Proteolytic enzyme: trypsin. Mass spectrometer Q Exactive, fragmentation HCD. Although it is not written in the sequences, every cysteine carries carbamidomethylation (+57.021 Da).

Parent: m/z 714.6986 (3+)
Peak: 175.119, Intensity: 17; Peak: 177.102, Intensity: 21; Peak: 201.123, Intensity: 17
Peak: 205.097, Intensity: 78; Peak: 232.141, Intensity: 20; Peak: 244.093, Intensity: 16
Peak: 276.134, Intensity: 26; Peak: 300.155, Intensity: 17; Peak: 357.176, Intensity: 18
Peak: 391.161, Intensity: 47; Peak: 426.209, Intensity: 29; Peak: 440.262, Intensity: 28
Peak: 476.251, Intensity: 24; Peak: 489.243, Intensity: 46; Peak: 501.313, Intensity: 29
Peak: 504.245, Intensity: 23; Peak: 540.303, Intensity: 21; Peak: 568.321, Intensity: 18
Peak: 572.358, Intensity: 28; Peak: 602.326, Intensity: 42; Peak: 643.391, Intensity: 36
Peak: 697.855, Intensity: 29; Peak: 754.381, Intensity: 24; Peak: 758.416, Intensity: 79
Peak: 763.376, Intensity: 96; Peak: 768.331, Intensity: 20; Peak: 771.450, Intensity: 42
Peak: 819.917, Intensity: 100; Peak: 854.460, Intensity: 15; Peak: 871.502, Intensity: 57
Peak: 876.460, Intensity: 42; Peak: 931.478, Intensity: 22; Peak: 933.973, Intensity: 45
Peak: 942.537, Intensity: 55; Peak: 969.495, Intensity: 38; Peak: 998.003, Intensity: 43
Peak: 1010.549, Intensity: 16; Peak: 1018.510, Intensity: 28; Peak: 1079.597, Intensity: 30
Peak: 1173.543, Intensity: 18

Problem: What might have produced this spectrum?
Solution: FGADLLMDEAHALGVLGAEGR (high)

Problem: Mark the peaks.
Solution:
175.12: y1
232.14: y2
489.24: y5
602.33: y6
758.42: y8
871.50: y9
942.54: y10
1079.60: y11
540.30: y11²⁺
697.86: y14²⁺
763.38: y15²⁺
819.92: y16²⁺
876.46: y17²⁺
933.97: y18²⁺
969.50: y19²⁺
998.00: y20²⁺
205.10: b2
276.13: b3
391.16: b4
504.25: b5
177.10: a2
476.25: a5
244.09: int(GAD)
300.16: int(ADL)
357.18: int(GADL)
Likely also present: LAQEEGLLVGISCGAAAAAAIR, charge 3, m/z 714.39; its peaks: y5 501.31, y7 643.39, y9 771.45, b8 854.46, y10 931.48, b10 1010.55, y11 1018.51